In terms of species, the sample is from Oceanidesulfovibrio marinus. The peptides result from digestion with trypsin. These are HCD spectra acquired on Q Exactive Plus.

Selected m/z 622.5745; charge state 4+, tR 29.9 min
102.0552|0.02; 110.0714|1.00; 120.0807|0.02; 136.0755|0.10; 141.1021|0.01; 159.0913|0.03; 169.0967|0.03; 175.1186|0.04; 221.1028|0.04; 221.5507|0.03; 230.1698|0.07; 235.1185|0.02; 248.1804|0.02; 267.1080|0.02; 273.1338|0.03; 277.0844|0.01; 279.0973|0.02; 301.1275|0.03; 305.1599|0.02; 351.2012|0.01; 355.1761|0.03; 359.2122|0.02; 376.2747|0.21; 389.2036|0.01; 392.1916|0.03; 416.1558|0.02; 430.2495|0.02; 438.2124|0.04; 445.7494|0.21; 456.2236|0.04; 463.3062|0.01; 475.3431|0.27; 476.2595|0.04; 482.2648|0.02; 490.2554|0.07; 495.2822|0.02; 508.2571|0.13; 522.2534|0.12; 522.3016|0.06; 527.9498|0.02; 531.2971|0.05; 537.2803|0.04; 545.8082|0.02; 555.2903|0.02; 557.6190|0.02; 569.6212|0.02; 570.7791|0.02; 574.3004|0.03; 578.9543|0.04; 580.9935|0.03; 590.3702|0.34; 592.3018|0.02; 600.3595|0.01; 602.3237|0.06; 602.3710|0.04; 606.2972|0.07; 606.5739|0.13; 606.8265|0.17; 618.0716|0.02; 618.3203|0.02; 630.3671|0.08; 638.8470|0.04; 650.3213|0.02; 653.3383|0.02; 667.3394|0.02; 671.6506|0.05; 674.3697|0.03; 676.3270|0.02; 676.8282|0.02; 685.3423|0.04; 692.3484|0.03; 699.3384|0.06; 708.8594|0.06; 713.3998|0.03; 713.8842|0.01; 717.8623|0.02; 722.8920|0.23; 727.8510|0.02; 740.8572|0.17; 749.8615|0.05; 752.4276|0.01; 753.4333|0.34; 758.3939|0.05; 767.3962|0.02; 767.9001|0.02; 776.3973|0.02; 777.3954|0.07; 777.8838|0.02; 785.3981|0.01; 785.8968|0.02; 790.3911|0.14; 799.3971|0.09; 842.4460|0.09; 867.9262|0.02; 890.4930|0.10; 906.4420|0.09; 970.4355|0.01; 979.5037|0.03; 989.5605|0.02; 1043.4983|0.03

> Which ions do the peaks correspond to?
y1 (376.2747), y2 (475.3431), y3 (590.3702), y4 (753.4333), y5 (890.4930), y5(2+) (445.7494), y6 (989.5605), y6(2+) (495.2822), y7(2+) (545.8082), y8(2+) (638.8470), y9(2+) (674.3697), y10(2+) (722.8920), y10(3+) (482.2648), y11(3+) (527.9498), b1 (359.2122), b2 (430.2495), b3 (531.2971), b4 (630.3671), b5 (777.3954), b6 (906.4420), b7 (1043.4983), b7(2+) (522.2534), b8(2+) (570.7791), b9(2+) (606.2972), b10(2+) (699.3384), b11(2+) (749.8615), b12(2+) (799.3971), b13(2+) (867.9262), b13(3+) (578.9543), b15(3+) (671.6506), y10-18(2+) (713.8842), b5-64 (713.3998), b6-64 (842.4460), b7-64 (979.5037), b11-18(2+) (740.8572), b12-18(2+) (790.3911), a4 (602.3710), precursor-64(4+) (606.5739), precursor-18(4+) (618.0716), precursor-17(4+) (618.3203), internal PA-28 (141.1021), internal PA (169.0967), internal HP (235.1185), internal EH (267.1080), internal HY-28 (273.1338), internal M(+15.99)E (277.0844), internal YD (279.0973), internal HY (301.1275), internal PAW (355.1761), internal HYD (416.1558), internal PAWT (456.2236), internal PAWTV (555.2903), internal PAWTVH (692.3484), immonium E (102.0552), immonium H (110.0714), immonium Y (136.0755), immonium W (159.0913), cleaved tag (230.1698), precursor-64(4+) 13C (606.8265)

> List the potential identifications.
(+229.16)-EATVM(+15.99)EHPAWTVHYDVK(+229.16) (99%)

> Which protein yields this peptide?
DUF4198 domain-containing protein (DQK91_11590, A0A6P1ZI31), residues 81 to 97.